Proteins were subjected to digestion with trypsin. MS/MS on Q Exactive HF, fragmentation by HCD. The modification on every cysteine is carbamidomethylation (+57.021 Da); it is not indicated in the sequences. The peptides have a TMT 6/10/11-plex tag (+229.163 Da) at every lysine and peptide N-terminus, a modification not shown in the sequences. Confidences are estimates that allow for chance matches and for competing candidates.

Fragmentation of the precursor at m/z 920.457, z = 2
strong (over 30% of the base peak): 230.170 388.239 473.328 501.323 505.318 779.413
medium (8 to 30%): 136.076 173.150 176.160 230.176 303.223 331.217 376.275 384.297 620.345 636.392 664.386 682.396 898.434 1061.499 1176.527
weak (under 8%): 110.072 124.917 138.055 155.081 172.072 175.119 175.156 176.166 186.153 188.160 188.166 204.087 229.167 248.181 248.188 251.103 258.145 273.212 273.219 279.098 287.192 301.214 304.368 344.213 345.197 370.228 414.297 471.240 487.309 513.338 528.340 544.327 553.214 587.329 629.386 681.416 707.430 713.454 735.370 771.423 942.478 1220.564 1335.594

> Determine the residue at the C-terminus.
Lysine, K.

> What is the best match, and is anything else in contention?
TGLYN(deam)YYDDEK
How sure: confident, 99%

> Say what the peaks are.
376.275: y1 | 505.318: y2 | 620.345: y3 | 735.370: y4 | 898.434: y5 | 1061.499: y6 | 1176.527: y7 | 331.217: b1 | 388.239: b2 | 501.323: b3 | 664.386: b4 | 779.413: b5 | 942.478: b6 | 1220.564: b8 | 1335.594: b9 | 487.309: y2-H2O | 370.228: b2-H2O | 303.223: a1 | 473.328: a3 | 636.392: a4 | 251.103: internal YN(deam)-CO | 279.098: internal YN(deam) | 136.076: imm(Y) | 230.170: tag ion

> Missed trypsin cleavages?
Missed cleavages: none.